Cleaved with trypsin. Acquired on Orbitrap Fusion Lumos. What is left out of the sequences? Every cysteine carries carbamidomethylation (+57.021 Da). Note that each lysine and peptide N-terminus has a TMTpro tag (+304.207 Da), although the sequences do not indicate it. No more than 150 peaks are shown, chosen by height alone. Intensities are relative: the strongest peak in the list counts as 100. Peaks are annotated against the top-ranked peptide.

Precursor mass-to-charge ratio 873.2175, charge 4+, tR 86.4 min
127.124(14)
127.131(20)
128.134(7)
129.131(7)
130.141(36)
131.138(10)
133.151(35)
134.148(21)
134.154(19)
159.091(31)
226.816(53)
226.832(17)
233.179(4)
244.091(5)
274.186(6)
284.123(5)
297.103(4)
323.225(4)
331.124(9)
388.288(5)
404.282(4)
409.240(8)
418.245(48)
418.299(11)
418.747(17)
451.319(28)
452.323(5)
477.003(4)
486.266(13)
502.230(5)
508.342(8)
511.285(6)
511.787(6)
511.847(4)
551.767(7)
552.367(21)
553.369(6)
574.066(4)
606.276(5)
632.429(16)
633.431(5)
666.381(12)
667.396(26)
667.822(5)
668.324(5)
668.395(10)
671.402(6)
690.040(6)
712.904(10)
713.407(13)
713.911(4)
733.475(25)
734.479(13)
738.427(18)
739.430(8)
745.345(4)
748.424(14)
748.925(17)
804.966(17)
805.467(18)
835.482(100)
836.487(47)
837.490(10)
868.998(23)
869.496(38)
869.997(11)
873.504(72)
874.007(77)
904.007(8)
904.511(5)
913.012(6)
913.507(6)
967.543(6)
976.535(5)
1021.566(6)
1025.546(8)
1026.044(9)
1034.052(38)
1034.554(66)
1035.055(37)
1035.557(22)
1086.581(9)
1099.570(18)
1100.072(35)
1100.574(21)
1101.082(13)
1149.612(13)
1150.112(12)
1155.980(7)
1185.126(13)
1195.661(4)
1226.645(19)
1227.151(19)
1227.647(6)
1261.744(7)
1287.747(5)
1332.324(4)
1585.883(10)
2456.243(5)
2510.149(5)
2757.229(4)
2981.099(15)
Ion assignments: 835.48 = y5; 1034.55 = b16++ iso1; 418.25 = y5++; 836.49 = y5 iso1; 1034.05 = b16++; 869.50 = b13++ iso1; 1035.06 = b16++ iso2; 130.14 = tag reporter; 1100.07 = b17++ iso1; 133.15 = tag reporter; 159.09 = Imm-W; 451.32 = y1; 667.40 = y3; 733.48 = b4; 869.00 = b13++; 1035.56 = b16++ iso3; 552.37 = y2; 1100.57 = b17++ iso2; 134.15 = tag reporter; 127.13 = tag reporter; 1226.65 = b20-NH3++; 1227.15 = b20-NH3++ iso1; 134.15 = tag reporter; 805.47 = b12++ iso1; 738.43 = y4; 1099.57 = b17++; 804.97 = b12++; 748.93 = b11++ iso1; 418.75 = y5++ iso1; 632.43 = b3; 748.42 = b11++; 127.12 = tag reporter; 713.41 = b10++ iso1; 1101.08 = b17++ iso3; 734.48 = b4 iso1; 870.00 = b13++ iso2; 418.30 = b1; 712.90 = b10++; 837.49 = y5 iso2; 668.40 = y3 iso1; 131.14 = tag reporter; 1026.04 = b16-NH3++ iso1; 331.12 = internal-SQD; 739.43 = y4 iso1; 409.24 = y5-H2O++; 904.01 = b14-NH3++; 1025.55 = b16-NH3++; 128.13 = tag reporter; 129.13 = tag reporter; 553.37 = y2 iso1; 1227.65 = b20-NH3++ iso2; 1021.57 = y6; 511.79 = y6++ iso1; 511.29 = y6++; 967.54 = b15-H2O++; 633.43 = b3 iso1; 244.09 = internal-QD; 976.54 = b15++; 904.51 = b14-NH3++ iso1; 452.32 = y1 iso1; 1287.75 = b9; 284.12 = internal-PAD; 713.91 = b10++ iso2
Peptide call: LTITPETINHALQSQDMVATWPADTK, 0.99
Modifications: only the fixed ones; Molecular formula: C142[13C]14H251N35[15N]4O48S; Calculated monoisotopic mass: 3488.8471 Da; Precursor error: -1.8 ppm; Explained intensity: 72%; Bonds covered: 17 of 25; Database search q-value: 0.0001